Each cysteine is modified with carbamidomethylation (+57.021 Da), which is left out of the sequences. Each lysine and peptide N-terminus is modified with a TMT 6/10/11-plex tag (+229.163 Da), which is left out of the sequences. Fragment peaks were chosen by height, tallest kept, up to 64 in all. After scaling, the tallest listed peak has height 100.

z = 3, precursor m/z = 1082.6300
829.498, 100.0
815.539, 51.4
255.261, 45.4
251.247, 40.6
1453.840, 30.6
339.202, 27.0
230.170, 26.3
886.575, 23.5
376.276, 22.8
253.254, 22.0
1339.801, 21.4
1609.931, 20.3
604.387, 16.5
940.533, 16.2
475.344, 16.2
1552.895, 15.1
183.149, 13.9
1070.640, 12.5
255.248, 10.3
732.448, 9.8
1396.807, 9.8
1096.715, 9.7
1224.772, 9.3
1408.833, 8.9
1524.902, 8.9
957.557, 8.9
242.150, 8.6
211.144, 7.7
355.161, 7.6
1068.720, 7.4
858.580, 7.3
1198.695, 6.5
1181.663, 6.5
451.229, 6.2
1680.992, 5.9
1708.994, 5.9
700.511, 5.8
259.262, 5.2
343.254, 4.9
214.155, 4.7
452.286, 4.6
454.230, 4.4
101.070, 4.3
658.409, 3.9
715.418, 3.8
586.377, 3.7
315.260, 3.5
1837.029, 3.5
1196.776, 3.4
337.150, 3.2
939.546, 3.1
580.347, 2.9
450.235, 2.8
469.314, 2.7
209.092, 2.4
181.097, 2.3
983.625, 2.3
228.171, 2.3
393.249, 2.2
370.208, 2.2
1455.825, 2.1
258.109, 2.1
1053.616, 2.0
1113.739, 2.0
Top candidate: IKDAPLQDGGVGVEPIQLQPQEVK
How sure: secure
Mods: only the fixed ones
Chemical formula: C137[13C]12H248N33[15N]3O43
Theoretical neutral mass: 3244.8640 Da
Precursor error: +1.3 ppm
Source protein: Integrin beta (MGAL_10B063818, A0A8B6D8N2)
Organism: Mytilus galloprovincialis
Neutral mass: 3244.868 Da
Order taken from the database: V11-G12, P15-I16
Fragment matches: 376.276 is y1+ | 475.344 is y2+ | 604.387 is y3+ | 732.448 is y4+ | 829.498 is y5+ | 957.557 is y6+ | 1070.640 is y7+ | 1198.695 is y8+ | 1408.833 is y10+ | 343.254 is b1+ | 700.511 is b2+ | 815.539 is b3+ | 886.575 is b4+ | 983.625 is b5+ | 1096.715 is b6+ | 1224.772 is b7+ | 1339.801 is b8+ | 1396.807 is b9+ | 1453.840 is b10+ | 1609.931 is b12+ | 1708.994 is b13+ | 586.377 is y3-H2O+ | 715.418 is y4-NH3+ | 939.546 is y6-H2O+ | 940.533 is y6-NH3+ | 1053.616 is y7-NH3+ | 1181.663 is y8-NH3+ | 315.260 is a1+ | 858.580 is a4+ | 1068.720 is a6+ | 1196.776 is a7+ | 183.149 is int. PL-CO | 211.144 is int. PL | 214.155 is int. LQ-CO | 242.150 is int. LQ | 258.109 is int. QE | 337.150 is int. PQE-H2O | 339.202 is int. PLQ | 355.161 is int. PQE | 370.208 is int. QLQ | 452.286 is int. PIQL | 454.230 is int. PLQD | 580.347 is int. PIQLQ | 101.070 is Q immonium | 230.170 is cleaved tag

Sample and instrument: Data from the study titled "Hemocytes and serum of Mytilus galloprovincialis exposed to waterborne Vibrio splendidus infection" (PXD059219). The sample is from Mytilus galloprovincialis. The sample: run type: fraction series; material: hemocytes; tmt mix: 5 control and 5 Vibrio splendidus infected pools; fraction: high pH fraction 5. Proteolytic enzyme: trypsin. The data come from LTQ Orbitrap Elite.